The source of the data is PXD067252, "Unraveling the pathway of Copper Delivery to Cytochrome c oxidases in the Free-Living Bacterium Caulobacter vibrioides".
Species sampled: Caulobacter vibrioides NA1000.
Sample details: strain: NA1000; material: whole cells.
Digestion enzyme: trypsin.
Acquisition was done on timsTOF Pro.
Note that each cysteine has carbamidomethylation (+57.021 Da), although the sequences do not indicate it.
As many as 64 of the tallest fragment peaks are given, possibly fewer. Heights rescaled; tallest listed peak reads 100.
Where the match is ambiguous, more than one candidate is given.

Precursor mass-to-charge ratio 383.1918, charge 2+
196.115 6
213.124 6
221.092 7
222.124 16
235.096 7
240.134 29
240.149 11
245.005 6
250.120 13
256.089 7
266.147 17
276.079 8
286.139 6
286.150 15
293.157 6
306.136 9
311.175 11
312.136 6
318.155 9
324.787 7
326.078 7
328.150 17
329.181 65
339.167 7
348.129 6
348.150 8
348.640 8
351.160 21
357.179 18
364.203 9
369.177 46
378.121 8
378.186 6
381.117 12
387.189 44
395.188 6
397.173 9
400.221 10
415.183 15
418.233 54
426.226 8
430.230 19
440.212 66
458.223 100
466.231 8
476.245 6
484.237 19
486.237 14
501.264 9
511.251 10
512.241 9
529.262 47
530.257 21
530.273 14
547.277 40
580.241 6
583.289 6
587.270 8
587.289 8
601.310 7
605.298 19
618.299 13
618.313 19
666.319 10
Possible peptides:
* FAEKEAA: 0.99
Formula: C34H52N8O12; Theoretical neutral mass: 764.3705 Da; Mass error: -1.9 ppm; Backbone bonds with an ion: 4 of 6; Protein: Large ribosomal subunit protein uL4 (rplD, B8H4D5); Position in protein: 206-212; Measured neutral mass: 764.369 Da
Ions assigned:
400.221 y4-H2O
418.233 y4
529.262 y5-H2O
547.277 y5
587.289 b5-H2O
605.298 b5
618.313 y6